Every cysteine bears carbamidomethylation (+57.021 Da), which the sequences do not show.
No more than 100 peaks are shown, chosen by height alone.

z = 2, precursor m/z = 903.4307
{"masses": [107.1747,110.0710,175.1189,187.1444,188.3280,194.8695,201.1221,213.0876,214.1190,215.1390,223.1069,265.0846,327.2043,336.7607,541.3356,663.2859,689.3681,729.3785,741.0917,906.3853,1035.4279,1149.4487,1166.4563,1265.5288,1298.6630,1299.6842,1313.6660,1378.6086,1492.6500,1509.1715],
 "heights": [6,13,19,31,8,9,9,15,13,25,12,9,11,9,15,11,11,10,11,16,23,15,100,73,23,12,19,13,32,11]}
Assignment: TLVNLVMENEENNMR
Match confidence: 0.99
PTMs: none; Elemental formula: C73H124N22O27S2; Calculated mass: 1804.8448 Da; Precursor mass error: +1.2 ppm; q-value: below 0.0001; Source protein: Anonymous antigen-1, putative (TGME49_312630, S8ERI9)
Interpreted peaks: 175.1189 = y1, 187.1444 = a2, 214.1190 = internal-VN, 215.1390 = b2, 327.2043 = internal-LVN, 541.3356 = b5, 663.2859 = y5, 1035.4279 = y8, 1166.4563 = y9, 1265.5288 = y10, 1378.6086 = y11, 1492.6500 = y12

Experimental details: Material from Toxoplasma gondii ME49 was analysed. Conditions of this sample: strain: ME49; extract: in-gel tryptic digest. The digest was prepared with trypsin. Instrument: Orbitrap Eclipse.